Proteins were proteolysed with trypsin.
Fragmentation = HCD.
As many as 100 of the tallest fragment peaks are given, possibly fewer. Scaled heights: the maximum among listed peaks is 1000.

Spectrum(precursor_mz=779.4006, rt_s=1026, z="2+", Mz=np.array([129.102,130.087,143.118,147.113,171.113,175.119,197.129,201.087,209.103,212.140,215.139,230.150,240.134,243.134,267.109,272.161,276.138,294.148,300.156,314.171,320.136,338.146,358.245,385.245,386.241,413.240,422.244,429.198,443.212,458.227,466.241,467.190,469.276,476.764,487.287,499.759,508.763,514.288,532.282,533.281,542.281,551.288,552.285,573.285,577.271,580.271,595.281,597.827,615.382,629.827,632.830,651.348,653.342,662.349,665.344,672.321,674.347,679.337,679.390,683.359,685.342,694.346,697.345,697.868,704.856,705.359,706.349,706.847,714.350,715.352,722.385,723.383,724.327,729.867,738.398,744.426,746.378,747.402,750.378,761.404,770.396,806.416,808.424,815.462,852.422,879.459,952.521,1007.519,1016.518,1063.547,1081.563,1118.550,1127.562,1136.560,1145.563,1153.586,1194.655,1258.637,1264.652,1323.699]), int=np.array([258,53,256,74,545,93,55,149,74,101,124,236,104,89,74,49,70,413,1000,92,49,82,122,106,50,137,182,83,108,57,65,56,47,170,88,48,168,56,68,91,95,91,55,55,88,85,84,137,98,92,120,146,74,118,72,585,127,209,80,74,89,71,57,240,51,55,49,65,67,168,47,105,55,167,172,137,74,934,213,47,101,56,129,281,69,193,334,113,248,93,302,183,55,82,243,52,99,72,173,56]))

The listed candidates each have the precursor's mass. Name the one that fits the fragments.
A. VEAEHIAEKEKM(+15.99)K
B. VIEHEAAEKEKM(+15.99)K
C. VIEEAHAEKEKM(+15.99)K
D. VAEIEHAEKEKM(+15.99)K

(D)
How many b and y ions match? 20 for A, 15 for B, 18 for C and 25 for D.

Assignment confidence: confident
Ions assigned:
129.102 y1-H2O
130.087 y1-NH3
143.118 a2
147.113 y1
171.113 b2
201.087 AE internal
209.103 HA internal
215.139 EI-CO internal
230.150 y2-CH4SO
243.134 EI internal
267.109 EH internal
272.161 a3
276.138 y2-H2O
294.148 y2
300.156 b3
314.171 AEI internal
320.136 EHA-H2O internal
338.146 EHA internal
358.245 y3-CH4SO
385.245 a4
386.241 KEK internal
413.240 b4
422.244 y3
443.212 AEIE internal
458.227 AEKE internal
466.241 HAEK internal
467.190 EHAE internal
476.764 y8-CH4SO 2+
487.287 y4-CH4SO
499.759 y8-H2O 2+
508.763 y8 2+
514.288 a5
533.281 y4-H2O
542.281 b5
551.288 y4
573.285 y9 2+
597.827 y10-CH4SO 2+
615.382 y5-CH4SO
629.827 y10 2+
632.830 b11 2+
651.348 a6
662.349 y5-NH3
679.337 b6
685.342 y11-H2O 2+
694.346 y11 2+
697.345 b12-H2O 2+
697.868 y12-CH4SO 2+
706.349 b12 2+
706.847 b12 2+ isotope
722.385 a7
729.867 y12 2+
744.426 y6-CH4SO
747.402 precursor-CH4SO 2+
750.378 b7
770.396 precursor-H2O 2+
808.424 y6
815.462 y7-CH4SO
879.459 y7
952.521 y8-CH4SO
1007.519 b9
1016.518 y8
1081.563 y9-CH4SO
1118.550 b10-H2O
1127.562 y9-H2O
1136.560 b10
1145.563 y9
1194.655 y10-CH4SO
1258.637 y10
1264.652 b11
1323.699 y11-CH4SO